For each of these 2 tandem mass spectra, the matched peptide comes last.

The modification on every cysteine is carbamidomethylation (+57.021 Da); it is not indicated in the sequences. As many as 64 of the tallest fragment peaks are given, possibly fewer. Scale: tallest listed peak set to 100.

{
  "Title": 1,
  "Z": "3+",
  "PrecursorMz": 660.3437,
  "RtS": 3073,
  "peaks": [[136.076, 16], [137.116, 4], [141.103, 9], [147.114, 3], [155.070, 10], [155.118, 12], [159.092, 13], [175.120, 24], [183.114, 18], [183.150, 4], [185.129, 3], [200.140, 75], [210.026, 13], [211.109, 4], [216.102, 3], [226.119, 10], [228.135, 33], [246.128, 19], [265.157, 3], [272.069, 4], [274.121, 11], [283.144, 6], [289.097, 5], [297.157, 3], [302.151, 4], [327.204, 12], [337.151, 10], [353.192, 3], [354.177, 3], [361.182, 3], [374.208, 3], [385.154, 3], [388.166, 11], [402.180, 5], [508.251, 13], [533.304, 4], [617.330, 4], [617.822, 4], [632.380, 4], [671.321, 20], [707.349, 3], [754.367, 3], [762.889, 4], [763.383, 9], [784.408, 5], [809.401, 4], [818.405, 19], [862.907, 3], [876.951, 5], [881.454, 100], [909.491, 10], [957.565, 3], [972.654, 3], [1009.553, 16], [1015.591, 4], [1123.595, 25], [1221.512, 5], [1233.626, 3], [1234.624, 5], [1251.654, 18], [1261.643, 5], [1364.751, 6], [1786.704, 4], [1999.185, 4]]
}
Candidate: NLVQCIQNKPLYFADR
Match confidence: very strong, 99%
Intensity explained: 68%
Peak identities: {"881.454": "y7", "200.140": "a2", "228.135": "b2", "1123.595": "y9", "175.120": "y1", "671.321": "y5", "246.128": "internal CI-CO", "818.405": "y13-NH3^2+", "1251.654": "y10", "1009.553": "y8", "136.076": "imm Y", "508.251": "y4", "327.204": "b3", "388.166": "internal VQC", "274.121": "internal CI", "1364.751": "y11", "402.180": "internal QCI", "1234.624": "y10-NH3", "289.097": "internal QC", "784.408": "y6", "617.330": "y10-H2O^2+", "617.822": "y10-NH3^2+", "762.889": "y12^2+", "211.109": "b2-NH3", "754.367": "y12-NH3^2+", "374.208": "internal PLY", "361.182": "y3"}

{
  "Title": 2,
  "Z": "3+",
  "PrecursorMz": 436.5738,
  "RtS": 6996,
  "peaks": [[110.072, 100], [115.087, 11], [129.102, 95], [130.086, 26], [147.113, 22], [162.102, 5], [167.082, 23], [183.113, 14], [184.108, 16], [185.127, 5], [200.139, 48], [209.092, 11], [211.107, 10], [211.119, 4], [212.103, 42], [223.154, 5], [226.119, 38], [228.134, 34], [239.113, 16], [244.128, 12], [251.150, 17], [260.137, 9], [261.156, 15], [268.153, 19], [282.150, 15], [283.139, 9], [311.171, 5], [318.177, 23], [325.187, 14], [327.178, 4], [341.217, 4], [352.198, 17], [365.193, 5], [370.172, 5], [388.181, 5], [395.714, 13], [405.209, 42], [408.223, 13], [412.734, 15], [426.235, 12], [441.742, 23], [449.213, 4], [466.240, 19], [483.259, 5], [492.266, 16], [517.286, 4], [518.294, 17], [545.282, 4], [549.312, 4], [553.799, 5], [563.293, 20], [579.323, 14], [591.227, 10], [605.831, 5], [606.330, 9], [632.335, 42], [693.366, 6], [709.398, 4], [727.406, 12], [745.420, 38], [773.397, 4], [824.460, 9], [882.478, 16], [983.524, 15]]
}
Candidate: PNLTHLNLSGNK
Match confidence: very strong, 99%
Intensity explained: 77%
Peak identities: {"110.072": "imm H", "129.102": "y1-H2O", "200.139": "internal NL-CO", "632.335": "y6", "212.103": "b2", "405.209": "y4", "745.420": "y7", "228.134": "internal NL", "130.086": "y1-NH3", "441.742": "y8^2+", "318.177": "y3", "147.113": "y1", "563.293": "b5", "466.240": "internal NLTH", "352.198": "internal LTH", "518.294": "y5", "251.150": "internal HL", "492.266": "y9^2+", "882.478": "y8", "184.108": "a2", "239.113": "internal TH", "261.156": "y2", "282.150": "b5^2+", "983.524": "y9", "325.187": "b3", "408.223": "b4-H2O", "395.714": "b7^2+", "426.235": "b4", "727.406": "y7-H2O", "244.128": "y2-NH3", "605.831": "y11^2+", "365.193": "internal HLN", "223.154": "internal HL-CO", "483.259": "y9-H2O^2+", "388.181": "y4-NH3", "341.217": "internal LNL", "773.397": "b7-NH3", "545.282": "b5-H2O", "211.119": "internal TH-CO"}

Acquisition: The specimen is from Homo sapiens. Fragmented by HCD.